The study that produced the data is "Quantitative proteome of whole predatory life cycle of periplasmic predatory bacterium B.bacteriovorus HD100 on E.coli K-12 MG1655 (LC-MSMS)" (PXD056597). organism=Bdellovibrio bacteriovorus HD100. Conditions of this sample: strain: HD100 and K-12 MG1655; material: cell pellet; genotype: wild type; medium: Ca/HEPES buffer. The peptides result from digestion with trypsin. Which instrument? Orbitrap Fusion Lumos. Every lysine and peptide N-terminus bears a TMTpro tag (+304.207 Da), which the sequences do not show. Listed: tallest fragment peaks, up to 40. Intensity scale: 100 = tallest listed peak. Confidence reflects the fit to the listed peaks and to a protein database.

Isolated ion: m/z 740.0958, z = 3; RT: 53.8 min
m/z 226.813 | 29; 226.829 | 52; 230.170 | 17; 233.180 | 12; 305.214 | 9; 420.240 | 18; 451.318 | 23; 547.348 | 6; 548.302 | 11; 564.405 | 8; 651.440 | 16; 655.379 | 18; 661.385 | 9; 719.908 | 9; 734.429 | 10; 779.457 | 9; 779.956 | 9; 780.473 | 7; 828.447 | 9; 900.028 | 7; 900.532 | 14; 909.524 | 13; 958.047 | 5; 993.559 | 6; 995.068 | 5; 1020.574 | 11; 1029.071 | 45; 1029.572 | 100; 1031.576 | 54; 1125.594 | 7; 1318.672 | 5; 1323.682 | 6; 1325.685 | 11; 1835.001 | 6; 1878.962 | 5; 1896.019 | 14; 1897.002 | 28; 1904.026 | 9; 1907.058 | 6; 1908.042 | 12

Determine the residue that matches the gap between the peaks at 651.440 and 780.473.
With a residue mass of 129.043, glutamate (E) matches the gap of 129.033.

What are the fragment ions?
ion	m/z
intact tag	305.214
b_1	420.240
y_1	451.318
b_4 2+	547.348
b_2	548.302
y_2	564.405
y_3	651.440
b_6 2+	655.379
b_3	661.385
b_7 2+	719.908
p-NH3 3+	734.429
y_8 2+	779.457
y_8 2+ M+1	779.956
y_4	780.473
y_10 2+	900.028
y_10 2+ M+1	900.532
y_5	909.524
y_7	1125.594

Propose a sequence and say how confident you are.
1) DQIKTDEESLK 0.99

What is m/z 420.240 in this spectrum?
Ion b_1 is the peak at m/z 420.240: the first residue (D), charge 1+.

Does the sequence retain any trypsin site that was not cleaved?
Cleavage did not occur after K4; the total is 1.